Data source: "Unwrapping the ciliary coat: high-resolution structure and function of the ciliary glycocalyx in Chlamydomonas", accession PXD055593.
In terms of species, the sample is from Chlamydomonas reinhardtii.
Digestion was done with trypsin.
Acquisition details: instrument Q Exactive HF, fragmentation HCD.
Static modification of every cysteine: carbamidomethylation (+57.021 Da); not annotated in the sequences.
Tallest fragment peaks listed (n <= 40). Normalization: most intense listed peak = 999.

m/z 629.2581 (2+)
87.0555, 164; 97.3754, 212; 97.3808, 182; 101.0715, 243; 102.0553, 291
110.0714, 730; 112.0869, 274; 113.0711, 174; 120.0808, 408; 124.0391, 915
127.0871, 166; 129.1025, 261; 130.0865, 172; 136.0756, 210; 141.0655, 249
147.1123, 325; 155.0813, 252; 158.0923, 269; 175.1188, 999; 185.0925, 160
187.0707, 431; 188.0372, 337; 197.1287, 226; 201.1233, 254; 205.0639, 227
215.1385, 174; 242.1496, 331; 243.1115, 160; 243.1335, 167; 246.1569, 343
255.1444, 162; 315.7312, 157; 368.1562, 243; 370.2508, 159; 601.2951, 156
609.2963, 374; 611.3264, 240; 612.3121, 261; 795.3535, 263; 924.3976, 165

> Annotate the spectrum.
{"175.1188": "y1 +R", "246.1569": "y2 +A", "609.2963": "y5 +FSE", "795.3535": "y7 +GE", "924.3976": "y8 +E", "205.0639": "b2 +GM(ox)", "158.0923": "y1-NH3", "141.0655": "b2-CH4SO", "102.0553": "imm(E)", "112.0869": "imm(R-NH3)", "120.0808": "imm(F)"}

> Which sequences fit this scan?
GM(ox)EEGEFSEAR
Confidence: high, 99%
Could also be: none

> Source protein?
Tubulin alpha-2 chain (TUBA2, P09205), residues 412 to 422; number of other genes with the same peptide: 1.

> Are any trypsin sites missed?
None present.